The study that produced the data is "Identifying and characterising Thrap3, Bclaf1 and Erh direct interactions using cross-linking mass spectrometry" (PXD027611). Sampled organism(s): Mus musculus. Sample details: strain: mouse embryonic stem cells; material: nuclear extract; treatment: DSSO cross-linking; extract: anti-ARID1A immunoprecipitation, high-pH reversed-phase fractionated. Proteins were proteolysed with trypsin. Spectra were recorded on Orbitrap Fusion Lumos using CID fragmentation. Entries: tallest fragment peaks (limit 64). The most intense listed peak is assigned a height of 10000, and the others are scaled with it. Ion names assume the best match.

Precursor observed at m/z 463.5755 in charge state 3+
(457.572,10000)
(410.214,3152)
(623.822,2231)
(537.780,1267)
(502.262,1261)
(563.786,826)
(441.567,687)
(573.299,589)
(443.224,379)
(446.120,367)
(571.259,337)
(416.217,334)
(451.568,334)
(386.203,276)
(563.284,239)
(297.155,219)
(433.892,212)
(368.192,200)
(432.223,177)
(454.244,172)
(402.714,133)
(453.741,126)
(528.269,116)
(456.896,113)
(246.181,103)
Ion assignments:
ion	m/z
y5	563.284
y8 2+ +GLA	402.714
y11 2+ +GAA	502.262
y12 2+ +A	537.780
y13 2+ +A	573.299
y14 2+ +T	623.822
y14 3+	416.217
b5	386.203
b6 +G	443.224
b4-H2O	297.155
b5-H2O	368.192
precursor-H2O 3+	457.572
Putative peptide: AATAAGAAGLAGGHHR (90%)
Chemical formula: C57H93N23O18; Theoretical neutral mass: 1387.7069 Da; Error: -1.6 ppm; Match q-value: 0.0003; Source protein: General transcription factor IIE subunit 1 (Gtf2e1, Q9D0D5); Organism: Mus musculus; Residues whose order the peaks leave open: G9-A11, G12-R16